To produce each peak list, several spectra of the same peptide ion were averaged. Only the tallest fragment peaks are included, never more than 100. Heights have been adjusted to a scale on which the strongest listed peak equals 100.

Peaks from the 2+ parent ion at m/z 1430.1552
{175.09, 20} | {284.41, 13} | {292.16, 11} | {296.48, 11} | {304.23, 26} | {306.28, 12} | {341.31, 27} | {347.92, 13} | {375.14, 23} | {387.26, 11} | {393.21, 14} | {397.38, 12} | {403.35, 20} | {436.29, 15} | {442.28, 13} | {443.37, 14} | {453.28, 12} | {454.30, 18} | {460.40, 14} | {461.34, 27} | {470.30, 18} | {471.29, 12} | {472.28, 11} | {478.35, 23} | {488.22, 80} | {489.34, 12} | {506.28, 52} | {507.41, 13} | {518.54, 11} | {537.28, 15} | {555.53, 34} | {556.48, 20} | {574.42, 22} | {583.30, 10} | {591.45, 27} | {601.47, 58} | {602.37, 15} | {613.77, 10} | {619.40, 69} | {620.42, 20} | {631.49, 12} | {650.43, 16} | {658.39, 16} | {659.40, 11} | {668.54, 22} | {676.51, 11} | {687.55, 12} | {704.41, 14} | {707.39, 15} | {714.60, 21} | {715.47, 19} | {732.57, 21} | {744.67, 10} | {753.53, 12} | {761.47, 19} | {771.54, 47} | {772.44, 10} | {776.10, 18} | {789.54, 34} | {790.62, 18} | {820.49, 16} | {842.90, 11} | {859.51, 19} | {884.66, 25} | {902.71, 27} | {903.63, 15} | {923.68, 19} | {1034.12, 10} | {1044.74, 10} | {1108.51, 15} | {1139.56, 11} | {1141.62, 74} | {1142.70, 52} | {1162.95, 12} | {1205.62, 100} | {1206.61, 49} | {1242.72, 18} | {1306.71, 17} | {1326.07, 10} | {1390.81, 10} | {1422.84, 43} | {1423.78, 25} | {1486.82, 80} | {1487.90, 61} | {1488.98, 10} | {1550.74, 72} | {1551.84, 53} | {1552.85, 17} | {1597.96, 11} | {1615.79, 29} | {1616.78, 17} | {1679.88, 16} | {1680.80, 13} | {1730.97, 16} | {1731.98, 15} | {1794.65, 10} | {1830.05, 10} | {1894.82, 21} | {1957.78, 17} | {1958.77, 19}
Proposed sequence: TGM[Oxidation]SLIIGIYDEPM[Oxidation]TPGQC[Carbamidomethyl]NM[Oxidation]VVER, probability 99%
Calculated mass: 2858.2959 Da; Cleavages seen: 15 of 24; Organism: Zea mays
Marked peaks:
y10 1205.62
b5-H2O 488.22
y13 1550.74
b6 619.40
b6-H2O 601.47
y13 isotope 1551.84
b5 506.28
y10 isotope 1206.61
b8-H2O 771.54
b8 789.54
b9 902.71
a6 591.45
y2 304.23
b9-H2O 884.66
a5 478.35
b4-H2O 375.14
b7 732.57
b6 isotope 620.42
y3 403.35
y1 175.09
y16 isotope 1958.77
a8 761.47
y13++ 776.10
b8 isotope 790.62
y16 1957.78
y11 1306.71
y14 1679.88
b9 isotope 903.63
b6-H2O isotope 602.37
y9 1108.51
b4 393.21
a7 704.41
y14 isotope 1680.80
b5 isotope 507.41
b5-H2O isotope 489.34
b3 306.28
b8-H2O isotope 772.44

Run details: The material is from Zea mays. The peptide ions were fragmented by HCD. Fragment tolerance: 0.5 m/z.